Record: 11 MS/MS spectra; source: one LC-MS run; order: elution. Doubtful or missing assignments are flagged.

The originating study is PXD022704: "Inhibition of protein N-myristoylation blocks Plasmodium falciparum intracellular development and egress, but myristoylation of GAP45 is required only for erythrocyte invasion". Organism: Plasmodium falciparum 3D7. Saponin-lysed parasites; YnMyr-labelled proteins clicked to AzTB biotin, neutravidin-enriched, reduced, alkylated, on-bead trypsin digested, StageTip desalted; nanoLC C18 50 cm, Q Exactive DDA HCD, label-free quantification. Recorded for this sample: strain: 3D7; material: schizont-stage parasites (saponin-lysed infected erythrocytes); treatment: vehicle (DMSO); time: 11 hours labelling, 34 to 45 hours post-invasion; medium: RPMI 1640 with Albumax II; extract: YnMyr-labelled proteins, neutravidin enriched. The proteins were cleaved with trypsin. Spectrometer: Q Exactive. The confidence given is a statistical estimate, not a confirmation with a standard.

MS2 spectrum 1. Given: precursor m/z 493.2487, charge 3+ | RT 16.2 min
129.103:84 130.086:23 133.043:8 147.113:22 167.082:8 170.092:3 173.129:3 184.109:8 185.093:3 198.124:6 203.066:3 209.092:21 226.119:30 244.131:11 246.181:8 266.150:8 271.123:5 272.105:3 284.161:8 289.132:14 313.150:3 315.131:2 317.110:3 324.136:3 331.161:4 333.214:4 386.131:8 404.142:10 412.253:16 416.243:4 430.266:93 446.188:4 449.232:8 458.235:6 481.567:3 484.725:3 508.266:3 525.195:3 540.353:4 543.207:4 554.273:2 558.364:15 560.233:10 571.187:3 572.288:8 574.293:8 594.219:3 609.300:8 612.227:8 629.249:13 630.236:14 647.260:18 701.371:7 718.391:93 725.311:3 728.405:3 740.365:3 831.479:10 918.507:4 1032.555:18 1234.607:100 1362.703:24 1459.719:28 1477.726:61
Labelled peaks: 129.103 is y1-18, 130.086 is y1-17, 133.043 is imm. C(cam), 147.113 is y1, 167.082 is internal PS-18, 185.093 is internal PS, 203.066 is internal SD, 226.119 is b2-18, 244.131 is b2, 246.181 is y2, 266.150 is internal PSV-18, 272.105 is b5-17^2+, 284.161 is internal PSV, 289.132 is internal C(+57.02)K, 313.150 is b3-18, 315.131 is b6-18^2+, 317.110 is internal SDN, 324.136 is b6^2+, 331.161 is b3, 333.214 is y3, 404.142 is internal SDNS, 412.253 is y4-18, 416.243 is y7^2+, 430.266 is y4, 446.188 is b4, 508.266 is y9-17^2+, 540.353 is y5-18, 543.207 is b5-17, 558.364 is y5, 560.233 is b5, 574.293 is y10^2+, 609.300 is y11-17^2+, 629.249 is b6-18, 630.236 is b6-17, 647.260 is b6, 701.371 is y6-17, 718.391 is y6, 831.479 is y7, 918.507 is y8, 1032.555 is y9, 1234.607 is y11, 1362.703 is y12, 1477.726 is precursor
Best match: DKSDNSIC(+57.02)KPSVK
Reliability: confident, 99%
Mods: carbamidomethylation on C8
Calculated mass: 1476.7242 Da
Share of listed intensity explained: 85%
Cleavages seen: 12 of 12
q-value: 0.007
Order not fixed by the main ion series: none

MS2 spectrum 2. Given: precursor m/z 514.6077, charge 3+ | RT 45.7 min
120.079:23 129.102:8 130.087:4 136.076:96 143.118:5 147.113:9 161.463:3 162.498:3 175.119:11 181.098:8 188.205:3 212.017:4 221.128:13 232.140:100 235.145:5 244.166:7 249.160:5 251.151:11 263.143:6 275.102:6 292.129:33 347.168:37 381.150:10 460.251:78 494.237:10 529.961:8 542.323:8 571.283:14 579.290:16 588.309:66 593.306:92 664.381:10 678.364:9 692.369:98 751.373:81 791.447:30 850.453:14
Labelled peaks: 136.076 is imm. Y, 175.119 is y1, 232.140 is y2, 251.151 is b2, 292.129 is internal YQ, 347.168 is y3, 381.150 is internal HAGD, 460.251 is y4, 494.237 is b5, 571.283 is y5-17, 588.309 is y5, 593.306 is b6, 664.381 is a7, 692.369 is b7, 751.373 is y6, 791.447 is b8
Best match: IHAGDVVVYQIN(+0.98)GR
Reliability: confident, 99%
Mods: deamidation on N12
Calculated mass: 1540.7998 Da
Share of listed intensity explained: 82%
Cleavages seen: 10 of 13
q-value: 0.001
Order not fixed by the main ion series: I1-H2, A3-D5

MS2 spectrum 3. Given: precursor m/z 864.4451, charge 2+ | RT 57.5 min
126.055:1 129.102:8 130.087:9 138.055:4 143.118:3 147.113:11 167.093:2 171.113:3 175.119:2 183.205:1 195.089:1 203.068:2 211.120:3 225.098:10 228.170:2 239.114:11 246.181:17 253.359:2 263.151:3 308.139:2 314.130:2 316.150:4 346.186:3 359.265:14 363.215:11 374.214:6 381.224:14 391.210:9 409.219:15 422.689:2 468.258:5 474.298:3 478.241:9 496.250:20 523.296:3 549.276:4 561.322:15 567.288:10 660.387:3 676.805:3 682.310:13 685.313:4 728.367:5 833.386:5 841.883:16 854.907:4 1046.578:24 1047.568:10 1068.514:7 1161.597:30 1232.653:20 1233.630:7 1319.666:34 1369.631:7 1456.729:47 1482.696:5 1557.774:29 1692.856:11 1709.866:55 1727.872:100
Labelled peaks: 129.102 is y1-18, 130.087 is y1-17, 143.118 is a2, 147.113 is y1, 171.113 is b2, 203.068 is internal SD, 211.120 is internal TH-28, 225.098 is internal HS, 228.170 is y2-18, 239.114 is internal TH, 246.181 is y2, 316.150 is internal EVS, 359.265 is y3, 381.224 is a4, 391.210 is b4-18, 409.219 is b4, 468.258 is a5, 474.298 is y4, 478.241 is b5-18, 496.250 is b5, 549.276 is b6-18, 561.322 is y5, 567.288 is b6, 660.387 is y6, 676.805 is b14-17^2+, 682.310 is b7, 685.313 is b14^2+, 1046.578 is y10, 1161.597 is y11, 1232.653 is y12, 1319.666 is y13, 1369.631 is b14, 1456.729 is y14, 1482.696 is b15, 1557.774 is y15, 1727.872 is precursor
Best match: GLTHSAN(+0.98)GSLEVSDIVK
Reliability: confident, 99%
Mods: deamidation on N7
Calculated mass: 1726.8737 Da
Share of listed intensity explained: 76%
Cleavages seen: 12 of 16
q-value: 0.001
Order not fixed by the main ion series: G1-L2, G8-E11

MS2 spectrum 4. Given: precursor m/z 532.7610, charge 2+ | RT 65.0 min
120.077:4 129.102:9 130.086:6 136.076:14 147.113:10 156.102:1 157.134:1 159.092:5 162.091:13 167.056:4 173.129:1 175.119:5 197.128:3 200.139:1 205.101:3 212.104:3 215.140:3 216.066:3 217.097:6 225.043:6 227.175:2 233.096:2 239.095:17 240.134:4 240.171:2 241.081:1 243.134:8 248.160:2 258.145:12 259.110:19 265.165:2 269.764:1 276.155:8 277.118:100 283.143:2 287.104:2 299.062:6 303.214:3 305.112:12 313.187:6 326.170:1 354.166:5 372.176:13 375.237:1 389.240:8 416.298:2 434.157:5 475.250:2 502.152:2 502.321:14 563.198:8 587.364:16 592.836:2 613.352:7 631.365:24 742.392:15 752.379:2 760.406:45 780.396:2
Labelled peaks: 129.102 is y1-18, 130.086 is y1-17, 136.076 is imm. Y, 147.113 is y1, 215.140 is internal EL-28, 227.175 is internal LL, 243.134 is internal EL, 258.145 is y2-18, 276.155 is y2, 277.118 is a2, 287.104 is b2-18, 305.112 is b2, 354.166 is internal EEL-18, 372.176 is internal EEL, 389.240 is y3, 434.157 is b3, 502.321 is y4, 563.198 is b4, 613.352 is y5-18, 631.365 is y5, 742.392 is y6-18, 760.406 is y6
Best match: (+26.02)-DYEELLEK
Reliability: leaning, 80%
Alternatives: something else [doubtful, 20%]

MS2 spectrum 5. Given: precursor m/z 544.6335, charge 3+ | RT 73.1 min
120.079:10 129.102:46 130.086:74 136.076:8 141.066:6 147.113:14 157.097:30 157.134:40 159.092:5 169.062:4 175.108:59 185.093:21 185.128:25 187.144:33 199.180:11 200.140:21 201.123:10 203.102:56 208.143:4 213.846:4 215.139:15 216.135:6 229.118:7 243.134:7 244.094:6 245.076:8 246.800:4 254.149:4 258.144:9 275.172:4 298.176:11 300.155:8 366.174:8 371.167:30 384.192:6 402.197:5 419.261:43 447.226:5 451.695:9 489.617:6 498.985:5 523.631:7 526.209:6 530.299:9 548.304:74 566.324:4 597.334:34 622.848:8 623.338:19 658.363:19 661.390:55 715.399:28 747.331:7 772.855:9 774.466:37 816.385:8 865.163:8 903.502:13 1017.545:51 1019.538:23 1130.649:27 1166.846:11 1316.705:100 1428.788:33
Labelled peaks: 129.102 is y1-18, 130.086 is y1-17, 147.113 is y1, 157.134 is internal IA-28, 175.108 is a2, 185.093 is b2-18, 185.128 is internal IA, 187.144 is internal TI-28, 201.123 is internal N(+0.98)I-28, 203.102 is b2, 215.139 is internal TI, 216.135 is internal SK, 229.118 is internal N(+0.98)I, 243.134 is internal EL, 244.094 is internal NE, 298.176 is b3-18, 300.155 is internal IAN(+0.98), 402.197 is internal EGSK, 419.261 is y4, 530.299 is y5-18, 548.304 is y5, 623.338 is y11^2+, 661.390 is y6, 715.399 is y13^2+, 774.466 is y7, 1017.545 is y9, 1130.649 is y10, 1316.705 is y12
Best match: TTIAN(+0.98)INELIEGSKK
Reliability: fairly confident, 95%
Mods: deamidation on N5
Calculated mass: 1630.8778 Da
Share of listed intensity explained: 69%
Cleavages seen: 10 of 14
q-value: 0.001
Order not fixed by the main ion series: N7-E8, G12-K14

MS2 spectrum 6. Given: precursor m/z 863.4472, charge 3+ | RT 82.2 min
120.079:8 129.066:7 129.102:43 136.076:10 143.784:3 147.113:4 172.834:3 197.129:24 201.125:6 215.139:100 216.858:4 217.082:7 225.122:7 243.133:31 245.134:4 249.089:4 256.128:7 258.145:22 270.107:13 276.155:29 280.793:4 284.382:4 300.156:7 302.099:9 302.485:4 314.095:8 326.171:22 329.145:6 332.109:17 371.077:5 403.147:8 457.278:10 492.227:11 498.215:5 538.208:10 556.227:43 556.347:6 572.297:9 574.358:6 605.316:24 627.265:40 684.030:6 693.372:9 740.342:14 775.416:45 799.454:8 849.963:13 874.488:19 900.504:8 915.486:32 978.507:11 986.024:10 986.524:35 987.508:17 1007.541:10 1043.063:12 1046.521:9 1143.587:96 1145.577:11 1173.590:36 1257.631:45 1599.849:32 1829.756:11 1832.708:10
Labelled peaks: 129.102 is y1-18, 147.113 is y1, 201.125 is internal VT, 215.139 is a2, 217.082 is internal TD, 225.122 is b2-18, 243.133 is b2, 245.134 is internal LM, 258.145 is y2-18, 270.107 is internal PGD, 276.155 is y2, 300.156 is internal DAL, 302.099 is internal DDA, 314.095 is internal TDD-18, 326.171 is b3-18, 329.145 is internal GDVG, 332.109 is internal TDD, 403.147 is internal TDDA, 457.278 is internal TLKN, 492.227 is y4, 556.227 is b5-18, 572.297 is y11^2+, 605.316 is y5, 627.265 is b6-18, 693.372 is y13^2+, 740.342 is b7-18, 775.416 is y7, 849.963 is y16^2+, 874.488 is y8, 915.486 is y17^2+, 1007.541 is y19^2+, 1046.521 is y10, 1143.587 is y11, 1257.631 is y12, 1599.849 is y15
Best match: ELTDDALMVTLKNPGDVGLLTDEK selected as M+1
Reliability: confident, 99%
Mods: none
Calculated mass: 2586.3098 Da
Share of listed intensity explained: 74%
Cleavages seen: 15 of 23
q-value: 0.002
Order not fixed by the main ion series: E1-L2, T3-D5, A6-L7, T10-L11, G15-D16, G18-L19, T21-D22

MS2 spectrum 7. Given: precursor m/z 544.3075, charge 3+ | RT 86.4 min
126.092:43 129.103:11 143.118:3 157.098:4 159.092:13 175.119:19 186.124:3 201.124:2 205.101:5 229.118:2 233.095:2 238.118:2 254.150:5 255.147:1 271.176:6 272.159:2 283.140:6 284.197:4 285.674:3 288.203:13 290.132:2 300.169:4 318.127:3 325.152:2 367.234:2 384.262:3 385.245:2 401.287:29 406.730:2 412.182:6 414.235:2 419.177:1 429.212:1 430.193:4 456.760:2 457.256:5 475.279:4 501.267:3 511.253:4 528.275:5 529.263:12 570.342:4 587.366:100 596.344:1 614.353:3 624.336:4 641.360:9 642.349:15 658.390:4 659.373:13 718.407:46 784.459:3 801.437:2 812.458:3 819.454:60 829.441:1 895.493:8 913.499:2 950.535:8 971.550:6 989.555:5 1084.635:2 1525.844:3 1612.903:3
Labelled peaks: 159.092 is imm. W, 175.119 is y1, 186.124 is internal GK, 201.124 is internal EV-28, 205.101 is internal TM-28, 229.118 is internal EV, 233.095 is internal TM, 271.176 is y2-17, 283.140 is b3-17, 285.674 is y4-17^2+, 288.203 is y2, 290.132 is internal MW-28, 300.169 is b3, 318.127 is internal MW, 384.262 is y3-17, 401.287 is y3, 406.730 is b7^2+, 412.182 is b4-17, 414.235 is internal GKEV, 419.177 is internal TMW, 429.212 is b4, 457.256 is b8^2+, 511.253 is b5-17, 528.275 is b5, 570.342 is y4-17, 587.366 is y4, 624.336 is b6-17, 641.360 is b6, 718.407 is y5, 801.437 is y6-18, 812.458 is b7, 819.454 is y6, 895.493 is b8-18, 913.499 is b8
Best match: NGKEVLK(+43.01)TMWLLR
Reliability: fairly confident, 90%
Mods: carbamylation on K7
Calculated mass: 1629.9025 Da
Share of listed intensity explained: 69%
Cleavages seen: 10 of 12
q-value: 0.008
Order not fixed by the main ion series: N1-K3

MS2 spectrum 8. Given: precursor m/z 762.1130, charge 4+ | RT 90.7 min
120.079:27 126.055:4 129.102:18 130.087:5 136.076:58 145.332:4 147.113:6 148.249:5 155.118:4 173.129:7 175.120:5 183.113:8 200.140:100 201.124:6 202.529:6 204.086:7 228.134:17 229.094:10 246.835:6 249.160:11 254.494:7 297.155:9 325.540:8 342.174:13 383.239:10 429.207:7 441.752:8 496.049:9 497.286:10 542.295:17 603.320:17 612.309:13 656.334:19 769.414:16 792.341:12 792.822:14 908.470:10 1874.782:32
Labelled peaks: 129.102 is y1-18, 130.087 is y1-17, 136.076 is imm. Y, 147.113 is y1, 173.129 is internal IS-28, 183.113 is internal IS-18, 200.140 is a2, 201.124 is internal IS, 228.134 is b2, 229.094 is internal NN, 297.155 is b3-18, 342.174 is internal LNN, 383.239 is y3, 429.207 is internal SLNN, 542.295 is b5, 612.309 is y5, 656.334 is b6, 769.414 is b7, 1874.782 is y15
Best match: NISLNNIISSLYEGC(+57.02)ENEHMLNDHVK selected as M+2
Reliability: fairly confident, 85%
Alternatives: something else [doubtful, 15%]
Mods: carbamidomethylation on C15
Calculated mass: 3042.4175 Da
Share of listed intensity explained: 68%
Cleavages seen: 8 of 25
Order not fixed by the main ion series: N1-I2, S3-N5, I8-L11, Y12-L21, N22-D23, H24-V25

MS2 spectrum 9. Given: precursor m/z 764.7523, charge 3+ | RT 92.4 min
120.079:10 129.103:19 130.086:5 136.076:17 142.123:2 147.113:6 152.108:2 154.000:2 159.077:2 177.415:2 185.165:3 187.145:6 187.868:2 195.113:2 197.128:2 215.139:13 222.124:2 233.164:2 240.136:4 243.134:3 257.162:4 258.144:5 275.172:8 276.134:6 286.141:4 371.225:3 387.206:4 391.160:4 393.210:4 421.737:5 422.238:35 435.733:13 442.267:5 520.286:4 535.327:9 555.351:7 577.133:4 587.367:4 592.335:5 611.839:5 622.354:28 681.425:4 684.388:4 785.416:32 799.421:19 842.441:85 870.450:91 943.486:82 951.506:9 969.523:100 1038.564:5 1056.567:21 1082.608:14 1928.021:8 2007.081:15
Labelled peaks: 120.079 is imm. F, 129.103 is y1-18, 130.086 is y1-17, 136.076 is imm. Y, 147.113 is y1, 159.077 is internal TG, 187.145 is internal LT-28, 197.128 is internal LT-18, 215.139 is internal LT, 243.134 is internal LE, 258.144 is y2-18, 286.141 is internal DAV, 371.225 is b3, 435.733 is b8^2+, 442.267 is b4, 555.351 is b5, 592.335 is b11^2+, 611.839 is b12-18^2+, 684.388 is b6, 799.421 is b7, 870.450 is b8, 951.506 is b9-18, 969.523 is b9, 1082.608 is b10
Best match: KLEALEDAVLTGYSLFHKEK selected as M+1
Reliability: confident, 99%
Mods: none
Calculated mass: 2290.2209 Da
Share of listed intensity explained: 48%
Cleavages seen: 10 of 19
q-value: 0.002
Order not fixed by the main ion series: K1-E3, G12-E19

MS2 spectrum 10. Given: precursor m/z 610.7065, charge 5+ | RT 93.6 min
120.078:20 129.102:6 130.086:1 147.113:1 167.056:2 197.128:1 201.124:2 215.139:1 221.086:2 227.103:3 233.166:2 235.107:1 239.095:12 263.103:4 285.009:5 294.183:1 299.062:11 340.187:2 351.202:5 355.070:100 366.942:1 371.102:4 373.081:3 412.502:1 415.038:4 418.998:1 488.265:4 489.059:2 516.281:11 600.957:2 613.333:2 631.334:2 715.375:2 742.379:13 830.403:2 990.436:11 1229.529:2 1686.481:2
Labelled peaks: 120.078 is imm. F, 129.102 is y1-18, 130.086 is y1-17, 147.113 is y1, 215.139 is a2, 294.183 is y2, 340.187 is internal PEL, 351.202 is y3, 488.265 is y4, 516.281 is b4-18, 600.957 is y15^3+, 613.333 is b5-18, 631.334 is b5, 715.375 is y6, 742.379 is b6-18, 830.403 is y7, 990.436 is y8
Best match: ELKYPELFDLTNHMLTLC(+57.02)DNIHGFK selected as M+1
Reliability: fairly confident, 90%
Mods: carbamidomethylation on C18
Calculated mass: 3047.4885 Da
Share of listed intensity explained: 34%
Cleavages seen: 9 of 24
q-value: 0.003
Order not fixed by the main ion series: E1-P5, E6-L10, T11-L17, N20-I21

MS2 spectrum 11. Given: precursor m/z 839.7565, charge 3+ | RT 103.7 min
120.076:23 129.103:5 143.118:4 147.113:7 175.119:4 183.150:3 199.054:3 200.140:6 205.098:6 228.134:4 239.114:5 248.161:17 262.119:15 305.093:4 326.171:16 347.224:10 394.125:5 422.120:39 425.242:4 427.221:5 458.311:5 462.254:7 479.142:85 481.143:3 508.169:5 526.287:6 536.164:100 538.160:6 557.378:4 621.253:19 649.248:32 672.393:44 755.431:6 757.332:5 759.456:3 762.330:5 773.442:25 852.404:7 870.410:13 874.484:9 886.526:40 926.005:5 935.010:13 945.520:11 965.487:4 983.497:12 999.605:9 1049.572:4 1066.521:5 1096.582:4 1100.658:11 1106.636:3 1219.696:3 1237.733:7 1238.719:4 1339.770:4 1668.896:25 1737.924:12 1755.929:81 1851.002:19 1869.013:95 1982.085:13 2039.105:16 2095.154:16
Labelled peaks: 129.103 is y1-18, 147.113 is y1, 205.098 is internal FG, 228.134 is internal GGI, 239.114 is internal TH, 248.161 is y2, 262.119 is internal FGG, 305.093 is internal SC(+57.02)G, 326.171 is internal PLD, 347.224 is y3, 394.125 is a3, 422.120 is b3, 425.242 is internal PLDV, 427.221 is internal TPLD, 462.254 is y4, 479.142 is b4, 508.169 is a5, 526.287 is internal PLDVT, 536.164 is b5, 621.253 is a6, 649.248 is b6, 672.393 is y6, 755.431 is y7-18, 762.330 is b7, 773.442 is y7, 886.526 is y8, 926.005 is y17-18^2+, 935.010 is y17^2+, 999.605 is y9, 1100.658 is y10, 1219.696 is y11-18, 1668.896 is y15, 1737.924 is y16-18, 1755.929 is y16, 1851.002 is y17-18, 1869.013 is y17, 1982.085 is y18, 2039.105 is y19
Best match: C(+39.99)MFGGILSC(+57.02)GLTHTIITPLDVTK
Reliability: leaning, 70%
Alternatives: something else [doubtful, 30%]